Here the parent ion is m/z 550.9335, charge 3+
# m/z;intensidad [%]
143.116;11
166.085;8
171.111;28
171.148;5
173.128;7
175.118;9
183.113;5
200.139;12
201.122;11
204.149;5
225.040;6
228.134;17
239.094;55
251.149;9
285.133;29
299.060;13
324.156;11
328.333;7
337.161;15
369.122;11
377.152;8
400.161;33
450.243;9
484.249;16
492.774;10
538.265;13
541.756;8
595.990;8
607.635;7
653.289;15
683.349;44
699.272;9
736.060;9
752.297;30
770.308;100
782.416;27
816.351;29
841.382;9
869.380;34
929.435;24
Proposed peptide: FHDPDSAVVAQHLTN
Reliability: 99%
Close rivals: none in contention
Chemical formula: C72H107N21O24
Monoisotopic mass: 1649.7798 Da
Matched intensity: 56%
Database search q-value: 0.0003
Species: Homo sapiens
Neutral mass: 1649.779 Da
Termini: one end was not made by the enzyme
Annotation: 143.116 (int AV-CO), 171.111 (int AV), 251.149 (int HL), 285.133 (b2), 337.161 (int AQH), 400.161 (b3), 450.243 (int AQHL), 484.249 (y4), 683.349 (y6), 699.272 (b6), 752.297 (b7-H2O), 770.308 (b7), 782.416 (y7), 841.382 (a8), 869.380 (b8)

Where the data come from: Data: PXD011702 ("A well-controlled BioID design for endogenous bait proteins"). Origin (species): Homo sapiens. The sample: strain: HCT116; material: cells; treatment: doxorubicin and biotin; dose: doxorubicin 1 µM; biotin 50 µM; time: 24 h; medium: McCoy's 5A with dialyzed FBS; extract: streptavidin enrichment of biotinylated proteins. Proteolysis: trypsin. The instrument in this experiment was Q Exactive. Fragment peaks have been charge-reduced to 1+ wherever their charge could be determined.